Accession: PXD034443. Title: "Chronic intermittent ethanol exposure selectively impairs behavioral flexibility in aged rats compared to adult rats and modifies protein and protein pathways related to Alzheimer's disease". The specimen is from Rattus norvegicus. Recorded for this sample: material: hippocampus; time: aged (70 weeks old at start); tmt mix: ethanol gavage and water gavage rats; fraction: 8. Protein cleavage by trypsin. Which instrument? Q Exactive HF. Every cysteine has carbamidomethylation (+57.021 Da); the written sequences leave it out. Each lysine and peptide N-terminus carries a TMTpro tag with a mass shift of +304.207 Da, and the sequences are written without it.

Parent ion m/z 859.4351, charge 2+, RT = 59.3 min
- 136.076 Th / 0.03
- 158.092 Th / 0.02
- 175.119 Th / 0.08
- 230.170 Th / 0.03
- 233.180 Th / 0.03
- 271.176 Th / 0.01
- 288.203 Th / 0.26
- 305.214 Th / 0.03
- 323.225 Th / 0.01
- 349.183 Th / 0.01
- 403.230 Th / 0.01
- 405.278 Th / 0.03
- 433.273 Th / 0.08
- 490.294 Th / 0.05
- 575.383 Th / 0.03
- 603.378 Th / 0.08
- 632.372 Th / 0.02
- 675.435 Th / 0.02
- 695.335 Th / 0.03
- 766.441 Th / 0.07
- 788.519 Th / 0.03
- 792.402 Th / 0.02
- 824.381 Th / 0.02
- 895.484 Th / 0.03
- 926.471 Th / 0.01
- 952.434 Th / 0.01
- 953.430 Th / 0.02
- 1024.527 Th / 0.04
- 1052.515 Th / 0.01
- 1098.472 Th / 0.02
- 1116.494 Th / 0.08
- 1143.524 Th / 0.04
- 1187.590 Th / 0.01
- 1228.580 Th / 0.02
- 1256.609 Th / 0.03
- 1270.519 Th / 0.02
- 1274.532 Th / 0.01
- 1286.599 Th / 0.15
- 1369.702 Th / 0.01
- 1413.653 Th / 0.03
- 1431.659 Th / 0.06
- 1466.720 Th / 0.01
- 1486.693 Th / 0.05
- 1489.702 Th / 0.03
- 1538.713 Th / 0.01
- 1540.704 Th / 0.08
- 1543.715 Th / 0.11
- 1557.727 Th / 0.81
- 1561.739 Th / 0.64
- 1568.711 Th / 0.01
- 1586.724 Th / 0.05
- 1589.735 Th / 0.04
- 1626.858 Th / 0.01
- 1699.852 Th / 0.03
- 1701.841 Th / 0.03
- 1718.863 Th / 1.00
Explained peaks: Imm-Y = 136.076, y1-NH3 = 158.092, y1 = 175.119, whole tag = 305.214, y3 = 349.183, a1 = 405.278, b1 = 433.273, b2 = 490.294, a3 = 575.383, b3 = 603.378, y6 = 632.372, b4 = 766.441, y7 = 792.402, b5 = 926.471, y8 = 952.434, y9-NH3 = 1098.472, b7 = 1143.524, y10 = 1228.580, b8 = 1256.609, b9 = 1369.702
Suggested sequence: QGIYCCGLLSSR
Reliability: 0.90
Next best: none
Modifications: only the fixed ones
Calculated monoisotopic mass: 1716.8612 Da
Precursor error: -3.2 ppm
Explained intensity: 15%
Bond coverage: 10 of 11
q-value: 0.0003
Protein: PiggyBac transposable element derived 5 (Pgbd5, D3ZSZ4)
Measured neutral mass: 1716.856 Da
Order not fixed by the main ion series: none